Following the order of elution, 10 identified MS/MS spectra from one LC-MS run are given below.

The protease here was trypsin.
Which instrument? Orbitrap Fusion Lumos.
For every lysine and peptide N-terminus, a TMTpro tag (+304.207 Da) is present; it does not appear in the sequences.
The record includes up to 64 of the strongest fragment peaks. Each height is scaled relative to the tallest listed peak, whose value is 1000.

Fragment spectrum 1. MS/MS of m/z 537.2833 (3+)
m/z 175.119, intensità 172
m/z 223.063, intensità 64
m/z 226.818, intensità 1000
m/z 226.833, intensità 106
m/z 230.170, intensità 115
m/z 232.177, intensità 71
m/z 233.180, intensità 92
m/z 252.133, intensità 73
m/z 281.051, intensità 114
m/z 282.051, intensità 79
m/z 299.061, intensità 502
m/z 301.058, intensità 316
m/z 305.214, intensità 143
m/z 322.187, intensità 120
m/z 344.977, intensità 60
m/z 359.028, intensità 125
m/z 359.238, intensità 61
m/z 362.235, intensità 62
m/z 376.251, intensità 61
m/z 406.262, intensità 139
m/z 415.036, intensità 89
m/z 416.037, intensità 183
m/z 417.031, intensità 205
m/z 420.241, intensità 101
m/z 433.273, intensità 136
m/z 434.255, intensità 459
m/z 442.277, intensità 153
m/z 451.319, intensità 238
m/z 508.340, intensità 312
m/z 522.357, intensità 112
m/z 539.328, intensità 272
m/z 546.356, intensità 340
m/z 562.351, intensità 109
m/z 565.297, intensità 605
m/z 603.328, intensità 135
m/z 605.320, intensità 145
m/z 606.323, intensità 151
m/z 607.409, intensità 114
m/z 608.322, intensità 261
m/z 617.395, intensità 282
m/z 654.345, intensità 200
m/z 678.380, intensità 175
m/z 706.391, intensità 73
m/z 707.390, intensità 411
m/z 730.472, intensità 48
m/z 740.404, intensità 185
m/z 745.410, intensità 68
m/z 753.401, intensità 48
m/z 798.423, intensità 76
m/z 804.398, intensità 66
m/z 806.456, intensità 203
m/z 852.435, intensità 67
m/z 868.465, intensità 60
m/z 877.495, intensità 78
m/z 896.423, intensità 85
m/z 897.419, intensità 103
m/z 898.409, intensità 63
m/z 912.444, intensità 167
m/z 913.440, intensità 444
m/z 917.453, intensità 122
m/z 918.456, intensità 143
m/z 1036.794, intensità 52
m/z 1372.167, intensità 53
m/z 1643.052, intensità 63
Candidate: EMLQNSPM(+15.99)ALR (confidence 99%)
PTMs: oxidation on M8
Share of listed intensity explained: 24%
Bonds covered: 7 of 10
Assigned peaks: y1 (175.119), intact tag (305.214), y3 (359.238), a1 (406.262), b1 (434.255), y4-CH4SO (442.277), y5-CH4SO (539.328), b2 (565.297), y5 (603.328), b3 (678.380), y7-CH4SO (740.404), y7 (804.398), y8-CH4SO (868.465)
Looks chimeric with: STDVVAQVGK, 3+, precursor 537.99. Ions: y1 (451.319), y2 (508.340), y3 (607.409), b3 (608.322), b4 (707.390), b5 (806.456), b6 (877.495)

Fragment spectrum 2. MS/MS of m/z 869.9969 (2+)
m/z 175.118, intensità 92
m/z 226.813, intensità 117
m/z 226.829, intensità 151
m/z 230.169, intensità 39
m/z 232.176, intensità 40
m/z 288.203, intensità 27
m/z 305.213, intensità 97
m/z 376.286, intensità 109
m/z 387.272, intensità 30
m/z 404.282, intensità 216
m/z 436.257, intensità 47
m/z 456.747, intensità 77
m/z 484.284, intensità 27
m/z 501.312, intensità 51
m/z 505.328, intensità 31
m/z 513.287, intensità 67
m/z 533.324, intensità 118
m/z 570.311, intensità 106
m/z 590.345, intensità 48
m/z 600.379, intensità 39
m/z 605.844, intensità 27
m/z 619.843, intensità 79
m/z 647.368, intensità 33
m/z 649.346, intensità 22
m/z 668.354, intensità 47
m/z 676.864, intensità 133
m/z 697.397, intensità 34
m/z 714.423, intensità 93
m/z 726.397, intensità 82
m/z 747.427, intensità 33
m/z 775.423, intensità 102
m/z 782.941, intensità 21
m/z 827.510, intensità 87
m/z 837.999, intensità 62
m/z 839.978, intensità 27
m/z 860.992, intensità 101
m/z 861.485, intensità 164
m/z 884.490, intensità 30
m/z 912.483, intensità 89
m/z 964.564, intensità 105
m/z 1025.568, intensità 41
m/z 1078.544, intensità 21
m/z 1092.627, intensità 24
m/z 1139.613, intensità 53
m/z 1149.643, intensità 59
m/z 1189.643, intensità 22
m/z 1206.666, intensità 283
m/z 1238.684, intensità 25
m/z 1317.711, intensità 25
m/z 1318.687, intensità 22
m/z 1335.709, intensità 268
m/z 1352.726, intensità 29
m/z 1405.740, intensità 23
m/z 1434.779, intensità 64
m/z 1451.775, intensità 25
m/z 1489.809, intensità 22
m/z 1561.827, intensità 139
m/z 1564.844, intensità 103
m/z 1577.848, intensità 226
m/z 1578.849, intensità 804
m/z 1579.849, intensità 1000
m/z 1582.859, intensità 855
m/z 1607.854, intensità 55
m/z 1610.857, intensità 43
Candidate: VEGGQHLNVNVLR (confidence 99%)
PTMs: only the fixed ones
Share of listed intensity explained: 45%
Bonds covered: 12 of 12
Assigned peaks: y1 (175.118), y2 (288.203), intact tag (305.213), a1 (376.286), y3 (387.272), b1 (404.282), b6²⁺ (456.747), y4-NH3 (484.284), y4 (501.312), a2 (505.328), b7²⁺ (513.287), b2 (533.324), b8²⁺ (570.311), b3 (590.345), y5 (600.379), b9²⁺ (619.843), b4 (647.368), y12²⁺ (668.354), b10²⁺ (676.864), y6-NH3 (697.397), y6 (714.423), b11²⁺ (726.397), a5 (747.427), b5 (775.423), b12²⁺ (782.941), y7 (827.510), precursor-H2O²⁺ (860.992), precursor-NH3²⁺ (861.485), a6 (884.490), b6 (912.483), y8 (964.564), b7 (1025.568), y9 (1092.627), b8 (1139.613), y10 (1149.643), y11-NH3 (1189.643), y11 (1206.666), b9 (1238.684), y12-H2O (1317.711), y12-NH3 (1318.687), y12 (1335.709), b10 (1352.726), b11 (1451.775)

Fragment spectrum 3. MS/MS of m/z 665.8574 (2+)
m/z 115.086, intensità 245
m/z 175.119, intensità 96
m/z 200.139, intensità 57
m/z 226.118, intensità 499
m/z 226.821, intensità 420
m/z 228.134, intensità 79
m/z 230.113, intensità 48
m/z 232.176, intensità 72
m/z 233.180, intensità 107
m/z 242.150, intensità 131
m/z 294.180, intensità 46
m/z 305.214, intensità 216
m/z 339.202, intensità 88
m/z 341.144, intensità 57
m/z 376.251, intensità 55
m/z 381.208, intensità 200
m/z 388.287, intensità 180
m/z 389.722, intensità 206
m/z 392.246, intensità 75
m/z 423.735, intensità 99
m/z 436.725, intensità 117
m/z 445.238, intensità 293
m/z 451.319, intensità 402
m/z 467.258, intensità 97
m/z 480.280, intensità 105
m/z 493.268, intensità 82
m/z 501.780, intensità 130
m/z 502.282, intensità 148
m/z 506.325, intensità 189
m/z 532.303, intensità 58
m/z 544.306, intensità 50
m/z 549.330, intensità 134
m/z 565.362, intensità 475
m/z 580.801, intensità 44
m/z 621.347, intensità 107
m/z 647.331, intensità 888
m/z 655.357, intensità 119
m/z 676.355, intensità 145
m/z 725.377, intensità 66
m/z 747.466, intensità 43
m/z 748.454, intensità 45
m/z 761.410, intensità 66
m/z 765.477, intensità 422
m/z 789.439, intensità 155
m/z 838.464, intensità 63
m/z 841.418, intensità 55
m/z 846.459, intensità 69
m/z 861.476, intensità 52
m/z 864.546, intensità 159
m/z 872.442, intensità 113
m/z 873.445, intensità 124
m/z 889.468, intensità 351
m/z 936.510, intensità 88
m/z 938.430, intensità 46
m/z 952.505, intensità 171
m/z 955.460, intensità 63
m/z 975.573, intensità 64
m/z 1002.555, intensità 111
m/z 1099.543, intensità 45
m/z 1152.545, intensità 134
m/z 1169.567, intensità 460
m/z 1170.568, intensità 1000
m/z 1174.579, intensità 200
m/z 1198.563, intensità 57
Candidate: ANGELFYGR (confidence 90%)
PTMs: only the fixed ones
Share of listed intensity explained: 10%
Bonds covered: 6 of 8
Assigned peaks: y1 (175.119), intact tag (305.214), b1 (376.251), y5 (655.357), b4 (676.355), b5 (789.439), y7 (841.418), b6 (936.510), y8-NH3 (938.430), y8 (955.460)

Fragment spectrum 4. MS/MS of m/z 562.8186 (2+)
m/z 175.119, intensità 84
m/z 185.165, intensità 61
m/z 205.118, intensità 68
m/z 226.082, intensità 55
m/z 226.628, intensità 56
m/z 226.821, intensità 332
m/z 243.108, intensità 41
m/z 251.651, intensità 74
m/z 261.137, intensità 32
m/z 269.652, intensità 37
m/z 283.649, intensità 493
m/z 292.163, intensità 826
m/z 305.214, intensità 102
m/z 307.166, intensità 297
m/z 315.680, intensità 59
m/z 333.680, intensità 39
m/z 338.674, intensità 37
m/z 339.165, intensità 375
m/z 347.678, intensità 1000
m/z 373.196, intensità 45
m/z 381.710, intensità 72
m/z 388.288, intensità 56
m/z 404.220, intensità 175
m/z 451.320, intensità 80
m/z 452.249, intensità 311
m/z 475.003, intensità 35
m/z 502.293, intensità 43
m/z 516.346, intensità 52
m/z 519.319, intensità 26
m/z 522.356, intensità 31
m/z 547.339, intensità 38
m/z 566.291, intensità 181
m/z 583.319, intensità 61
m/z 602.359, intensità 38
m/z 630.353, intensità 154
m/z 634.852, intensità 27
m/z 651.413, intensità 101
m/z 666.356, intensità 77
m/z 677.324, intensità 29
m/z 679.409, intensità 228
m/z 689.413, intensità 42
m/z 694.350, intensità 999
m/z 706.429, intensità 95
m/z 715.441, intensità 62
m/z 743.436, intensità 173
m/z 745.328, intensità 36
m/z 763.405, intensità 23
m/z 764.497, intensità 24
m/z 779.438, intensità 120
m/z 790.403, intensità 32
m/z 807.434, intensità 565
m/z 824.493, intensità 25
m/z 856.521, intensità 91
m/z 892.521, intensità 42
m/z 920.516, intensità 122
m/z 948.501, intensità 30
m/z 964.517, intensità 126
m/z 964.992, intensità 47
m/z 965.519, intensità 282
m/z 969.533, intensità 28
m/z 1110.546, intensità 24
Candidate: M(+15.99)NQLLVS (confidence 95%)
PTMs: oxidation on M1
Share of listed intensity explained: 35%
Bonds covered: 5 of 6
Assigned peaks: y2 (205.118), intact tag (305.214), b1 (452.249), b2-CH4SO (502.293), b2 (566.291), b3-CH4SO (630.353), a3 (666.356), b3-NH3 (677.324), b3 (694.350), b4-CH4SO (743.436), a4 (779.438), b4-NH3 (790.403), b4 (807.434), b5-CH4SO (856.521), a5 (892.521), b5 (920.516)

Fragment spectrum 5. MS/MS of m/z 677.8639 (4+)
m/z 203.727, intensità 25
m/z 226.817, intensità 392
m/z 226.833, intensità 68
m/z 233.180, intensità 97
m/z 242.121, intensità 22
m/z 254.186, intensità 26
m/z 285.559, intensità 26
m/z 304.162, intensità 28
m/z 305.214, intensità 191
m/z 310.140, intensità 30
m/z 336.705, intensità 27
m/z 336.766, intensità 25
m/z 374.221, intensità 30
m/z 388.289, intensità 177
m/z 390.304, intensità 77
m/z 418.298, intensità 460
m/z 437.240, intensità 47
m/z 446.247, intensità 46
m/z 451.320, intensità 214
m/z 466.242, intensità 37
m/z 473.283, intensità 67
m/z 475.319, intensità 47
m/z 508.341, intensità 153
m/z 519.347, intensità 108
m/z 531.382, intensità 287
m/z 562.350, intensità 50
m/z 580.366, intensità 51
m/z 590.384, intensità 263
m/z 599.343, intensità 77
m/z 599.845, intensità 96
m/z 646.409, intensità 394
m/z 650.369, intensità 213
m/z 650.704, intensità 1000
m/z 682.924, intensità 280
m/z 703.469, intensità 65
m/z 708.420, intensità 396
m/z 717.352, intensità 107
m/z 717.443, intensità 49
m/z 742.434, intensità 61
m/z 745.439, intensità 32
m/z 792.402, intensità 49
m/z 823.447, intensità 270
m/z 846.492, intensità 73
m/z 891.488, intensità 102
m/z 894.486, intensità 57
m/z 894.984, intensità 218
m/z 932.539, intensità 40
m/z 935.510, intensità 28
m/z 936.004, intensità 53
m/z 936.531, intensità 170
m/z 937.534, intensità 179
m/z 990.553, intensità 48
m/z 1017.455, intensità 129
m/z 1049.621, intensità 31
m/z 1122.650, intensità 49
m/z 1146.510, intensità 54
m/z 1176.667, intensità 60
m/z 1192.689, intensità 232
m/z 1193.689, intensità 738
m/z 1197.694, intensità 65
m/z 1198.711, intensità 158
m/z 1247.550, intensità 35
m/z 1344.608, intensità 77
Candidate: LTAINDKPTEGNEDEALNR (confidence 99%)
PTMs: only the fixed ones
Share of listed intensity explained: 23%
Bonds covered: 11 of 18
Assigned peaks: intact tag (305.214), a1 (390.304), b1 (418.298), y4 (473.283), b2 (519.347), b3 (590.384), b7²⁺ (682.924), b4 (703.469), y6 (717.352), b10²⁺ (846.492), b6 (932.539), y9 (1017.455), y10 (1146.510), y11 (1247.550), y12 (1344.608)

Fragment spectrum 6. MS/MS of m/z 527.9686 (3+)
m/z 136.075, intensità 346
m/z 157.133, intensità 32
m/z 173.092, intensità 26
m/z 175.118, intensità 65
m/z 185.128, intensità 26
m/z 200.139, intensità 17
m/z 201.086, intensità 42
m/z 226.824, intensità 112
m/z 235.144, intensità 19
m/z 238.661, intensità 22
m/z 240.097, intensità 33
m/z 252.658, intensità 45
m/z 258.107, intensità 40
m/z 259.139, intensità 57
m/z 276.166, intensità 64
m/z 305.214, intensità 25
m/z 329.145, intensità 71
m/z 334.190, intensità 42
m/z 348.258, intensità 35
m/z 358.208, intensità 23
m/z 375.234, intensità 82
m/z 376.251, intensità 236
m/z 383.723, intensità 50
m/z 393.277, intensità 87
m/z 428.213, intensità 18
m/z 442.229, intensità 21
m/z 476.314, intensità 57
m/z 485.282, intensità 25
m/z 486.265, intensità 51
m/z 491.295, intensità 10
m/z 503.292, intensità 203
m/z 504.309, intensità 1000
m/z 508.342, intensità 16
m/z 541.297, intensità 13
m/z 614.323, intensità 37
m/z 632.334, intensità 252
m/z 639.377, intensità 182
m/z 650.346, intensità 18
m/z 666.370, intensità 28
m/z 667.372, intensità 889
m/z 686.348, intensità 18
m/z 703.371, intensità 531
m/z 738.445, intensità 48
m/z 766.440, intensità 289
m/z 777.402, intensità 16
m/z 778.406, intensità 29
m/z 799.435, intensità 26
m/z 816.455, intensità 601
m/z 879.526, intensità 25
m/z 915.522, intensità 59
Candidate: AQYVLAEQVTR (confidence 99%)
PTMs: only the fixed ones
Share of listed intensity explained: 92%
Bonds covered: 10 of 10
Assigned peaks: immonium Y (136.075), internal-LA-CO (157.133), internal-AE-CO (173.092), y1 (175.118), internal-LA (185.128), internal-AE (201.086), internal-EQ-H2O (240.097), internal-EQ (258.107), y2-NH3 (259.139), y2 (276.166), intact tag (305.214), internal-AEQ (329.145), a1 (348.258), y3-NH3 (358.208), y3 (375.234), b1 (376.251), internal-AEQV (428.213), internal-LAEQ (442.229), a2 (476.314), y4-H2O (485.282), y4-NH3 (486.265), y4 (503.292), b2 (504.309), y5-H2O (614.323), y5 (632.334), a3 (639.377), b3-NH3 (650.346), b3 (667.372), y6-NH3 (686.348), y6 (703.371), a4 (738.445), b4 (766.440), y7-NH3 (799.435), y7 (816.455), b5 (879.526), y8 (915.522)

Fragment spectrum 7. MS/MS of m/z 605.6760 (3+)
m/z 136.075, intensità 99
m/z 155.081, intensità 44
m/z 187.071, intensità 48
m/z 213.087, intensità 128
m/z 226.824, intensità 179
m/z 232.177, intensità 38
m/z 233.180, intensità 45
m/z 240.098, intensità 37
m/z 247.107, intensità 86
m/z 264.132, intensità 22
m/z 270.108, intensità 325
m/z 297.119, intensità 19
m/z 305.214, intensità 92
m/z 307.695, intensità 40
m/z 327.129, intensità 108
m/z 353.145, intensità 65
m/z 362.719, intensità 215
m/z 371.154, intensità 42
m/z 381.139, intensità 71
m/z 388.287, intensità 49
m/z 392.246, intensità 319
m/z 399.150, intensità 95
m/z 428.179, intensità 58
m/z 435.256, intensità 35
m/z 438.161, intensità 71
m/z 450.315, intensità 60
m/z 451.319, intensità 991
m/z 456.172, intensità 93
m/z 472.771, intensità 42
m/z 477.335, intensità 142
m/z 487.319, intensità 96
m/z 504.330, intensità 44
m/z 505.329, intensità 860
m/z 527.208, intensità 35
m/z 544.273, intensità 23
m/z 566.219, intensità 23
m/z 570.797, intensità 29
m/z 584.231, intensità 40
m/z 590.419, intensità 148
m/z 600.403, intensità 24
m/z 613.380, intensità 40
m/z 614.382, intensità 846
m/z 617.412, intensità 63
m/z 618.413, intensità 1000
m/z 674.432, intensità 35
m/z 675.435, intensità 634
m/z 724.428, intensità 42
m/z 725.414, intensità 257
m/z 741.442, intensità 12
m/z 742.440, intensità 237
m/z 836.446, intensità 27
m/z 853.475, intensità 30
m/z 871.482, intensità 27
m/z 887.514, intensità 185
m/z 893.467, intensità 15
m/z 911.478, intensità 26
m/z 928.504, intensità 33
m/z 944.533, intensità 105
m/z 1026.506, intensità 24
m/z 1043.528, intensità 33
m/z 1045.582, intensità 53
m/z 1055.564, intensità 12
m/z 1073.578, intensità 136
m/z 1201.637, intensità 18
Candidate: SLIGPDGEQYK (confidence 99%)
PTMs: only the fixed ones
Share of listed intensity explained: 83%
Bonds covered: 10 of 10
Assigned peaks: immonium Y (136.075), internal-GP (155.081), internal-GE (187.071), internal-PD (213.087), internal-GPD (270.108), intact tag (305.214), y2²⁺ (307.695), internal-GPDG (327.129), b1 (392.246), internal-PDGE (399.150), y1 (451.319), a2 (477.335), b2-H2O (487.319), b2 (505.329), internal-PDGEQ (527.208), y7²⁺ (570.797), a3 (590.419), b3-H2O (600.403), y2 (614.382), b3 (618.413), b4 (675.435), y3-H2O (724.428), y3-NH3 (725.414), y3 (742.440), y4-H2O (853.475), y4 (871.482), b6 (887.514), y5-NH3 (911.478), y5 (928.504), b7 (944.533), y6-NH3 (1026.506), y6 (1043.528), a8 (1045.582), b8-H2O (1055.564), b8 (1073.578), b9 (1201.637)

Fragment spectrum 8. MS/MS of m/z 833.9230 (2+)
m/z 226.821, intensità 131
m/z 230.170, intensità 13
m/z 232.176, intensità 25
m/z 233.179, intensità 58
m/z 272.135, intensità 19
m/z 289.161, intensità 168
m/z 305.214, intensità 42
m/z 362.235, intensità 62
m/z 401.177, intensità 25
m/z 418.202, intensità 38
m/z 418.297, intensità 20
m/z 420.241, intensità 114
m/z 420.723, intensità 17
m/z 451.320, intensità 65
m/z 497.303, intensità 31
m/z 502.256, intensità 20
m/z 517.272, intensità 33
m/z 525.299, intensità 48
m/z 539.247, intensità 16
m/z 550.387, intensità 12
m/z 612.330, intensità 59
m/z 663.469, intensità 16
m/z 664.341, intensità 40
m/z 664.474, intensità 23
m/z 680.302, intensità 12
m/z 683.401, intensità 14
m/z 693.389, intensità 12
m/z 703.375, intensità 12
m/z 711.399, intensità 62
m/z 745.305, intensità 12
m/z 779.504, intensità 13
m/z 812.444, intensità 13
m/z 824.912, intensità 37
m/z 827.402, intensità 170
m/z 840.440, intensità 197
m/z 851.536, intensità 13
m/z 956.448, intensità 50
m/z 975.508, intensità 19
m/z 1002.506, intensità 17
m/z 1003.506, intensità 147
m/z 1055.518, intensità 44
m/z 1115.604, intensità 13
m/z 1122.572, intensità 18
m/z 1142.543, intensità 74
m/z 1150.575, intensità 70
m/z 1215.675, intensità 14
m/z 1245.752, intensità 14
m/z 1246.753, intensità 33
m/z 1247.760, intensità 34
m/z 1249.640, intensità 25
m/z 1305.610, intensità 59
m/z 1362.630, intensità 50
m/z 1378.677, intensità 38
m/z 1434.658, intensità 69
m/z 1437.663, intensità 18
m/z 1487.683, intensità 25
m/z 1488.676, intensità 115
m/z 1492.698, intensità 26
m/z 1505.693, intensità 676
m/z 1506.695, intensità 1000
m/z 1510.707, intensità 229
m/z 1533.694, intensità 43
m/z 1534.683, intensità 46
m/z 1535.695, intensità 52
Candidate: GYSVEYFVEGGR (confidence 99%)
PTMs: only the fixed ones
Share of listed intensity explained: 35%
Bonds covered: 9 of 11
Assigned peaks: y3-NH3 (272.135), y3 (289.161), intact tag (305.214), b1 (362.235), y4-NH3 (401.177), y4 (418.202), a2 (497.303), y5 (517.272), b2 (525.299), internal-VEYF (539.247), b3 (612.330), y6 (664.341), a4 (683.401), b4-H2O (693.389), b4 (711.399), a5 (812.444), precursor-H2O²⁺ (824.912), y7 (827.402), b5 (840.440), y8 (956.448), a6 (975.508), b6 (1003.506), y9 (1055.518), a7 (1122.572), y10 (1142.543), b7 (1150.575), b8 (1249.640), y11 (1305.610), b9 (1378.677)

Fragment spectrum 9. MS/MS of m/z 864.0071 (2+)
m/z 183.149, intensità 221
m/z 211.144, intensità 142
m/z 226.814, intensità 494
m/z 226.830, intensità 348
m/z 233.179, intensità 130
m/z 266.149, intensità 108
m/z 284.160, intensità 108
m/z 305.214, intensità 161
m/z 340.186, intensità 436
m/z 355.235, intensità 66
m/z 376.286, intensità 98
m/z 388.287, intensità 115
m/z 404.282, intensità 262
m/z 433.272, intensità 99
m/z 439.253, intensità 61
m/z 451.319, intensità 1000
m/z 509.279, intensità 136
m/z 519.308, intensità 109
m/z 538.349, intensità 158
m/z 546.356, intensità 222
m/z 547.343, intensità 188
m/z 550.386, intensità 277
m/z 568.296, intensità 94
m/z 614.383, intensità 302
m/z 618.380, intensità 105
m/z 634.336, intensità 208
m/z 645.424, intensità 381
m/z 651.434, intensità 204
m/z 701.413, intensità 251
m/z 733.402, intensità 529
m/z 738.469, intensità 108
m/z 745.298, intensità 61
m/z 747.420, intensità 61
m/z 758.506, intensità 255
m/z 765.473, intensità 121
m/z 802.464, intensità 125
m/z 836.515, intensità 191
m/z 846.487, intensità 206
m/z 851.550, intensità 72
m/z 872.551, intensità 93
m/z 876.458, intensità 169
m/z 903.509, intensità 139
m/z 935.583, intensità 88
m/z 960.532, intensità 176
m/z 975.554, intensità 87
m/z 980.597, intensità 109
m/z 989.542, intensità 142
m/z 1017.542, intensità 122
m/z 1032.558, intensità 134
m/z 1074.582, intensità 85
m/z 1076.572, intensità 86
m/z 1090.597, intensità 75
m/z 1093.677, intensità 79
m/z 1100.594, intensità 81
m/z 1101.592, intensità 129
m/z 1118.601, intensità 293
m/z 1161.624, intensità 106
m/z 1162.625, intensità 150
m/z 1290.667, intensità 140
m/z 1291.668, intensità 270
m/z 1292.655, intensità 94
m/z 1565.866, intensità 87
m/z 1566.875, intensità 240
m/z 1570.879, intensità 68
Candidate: VDDIELSLSK (confidence 99%)
PTMs: only the fixed ones
Share of listed intensity explained: 28%
Bonds covered: 9 of 9
Assigned peaks: intact tag (305.214), a1 (376.286), b1 (404.282), y1 (451.319), b2 (519.308), y2 (538.349), y7²⁺ (547.343), b3 (634.336), y3 (651.434), y4 (738.469), b4 (747.420), y5 (851.550), b5 (876.458), y6 (980.597), b6 (989.542), b7 (1076.572), y7 (1093.677)

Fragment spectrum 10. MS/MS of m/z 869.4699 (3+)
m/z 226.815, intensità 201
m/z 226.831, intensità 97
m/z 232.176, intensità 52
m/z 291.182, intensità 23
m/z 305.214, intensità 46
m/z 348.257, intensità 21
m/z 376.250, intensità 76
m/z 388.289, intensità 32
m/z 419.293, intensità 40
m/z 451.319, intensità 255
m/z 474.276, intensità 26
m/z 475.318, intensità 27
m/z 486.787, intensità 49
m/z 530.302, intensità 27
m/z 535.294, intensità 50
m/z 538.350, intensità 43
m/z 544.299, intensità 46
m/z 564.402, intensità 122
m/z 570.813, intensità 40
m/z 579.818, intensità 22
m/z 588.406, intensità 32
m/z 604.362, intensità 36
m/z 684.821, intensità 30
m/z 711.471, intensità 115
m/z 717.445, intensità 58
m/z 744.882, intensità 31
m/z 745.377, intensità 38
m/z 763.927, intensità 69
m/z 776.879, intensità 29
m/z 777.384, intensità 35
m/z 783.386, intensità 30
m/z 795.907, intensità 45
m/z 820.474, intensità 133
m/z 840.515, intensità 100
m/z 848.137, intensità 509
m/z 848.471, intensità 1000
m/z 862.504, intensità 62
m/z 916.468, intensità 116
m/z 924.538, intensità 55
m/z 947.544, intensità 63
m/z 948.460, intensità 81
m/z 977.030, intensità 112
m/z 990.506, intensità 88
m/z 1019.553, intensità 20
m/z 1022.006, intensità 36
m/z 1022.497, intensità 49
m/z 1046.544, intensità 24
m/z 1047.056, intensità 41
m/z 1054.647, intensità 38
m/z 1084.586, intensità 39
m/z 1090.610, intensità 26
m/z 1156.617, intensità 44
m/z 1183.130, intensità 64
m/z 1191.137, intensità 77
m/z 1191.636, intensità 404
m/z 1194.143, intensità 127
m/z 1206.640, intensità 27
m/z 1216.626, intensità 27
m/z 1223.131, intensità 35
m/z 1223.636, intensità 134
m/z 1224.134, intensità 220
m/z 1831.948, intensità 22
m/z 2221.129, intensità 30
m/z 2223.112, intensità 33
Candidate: ASTM(+15.99)GDREAELATLEFLK (confidence 90%)
PTMs: oxidation on M4
Share of listed intensity explained: 46%
Bonds covered: 8 of 17
Assigned peaks: intact tag (305.214), a1 (348.257), b1 (376.250), y1 (451.319), y2 (564.402), b10²⁺ (684.821), y3 (711.471), b12²⁺ (776.879), b12²⁺+i (777.384), y4 (840.515), precursor-CH4SO³⁺ (848.137), precursor-CH4SO³⁺+i (848.471), y12²⁺ (862.504), b15²⁺ (948.460), b16²⁺ (1022.006), b7-NH3 (1022.497), y6 (1054.647)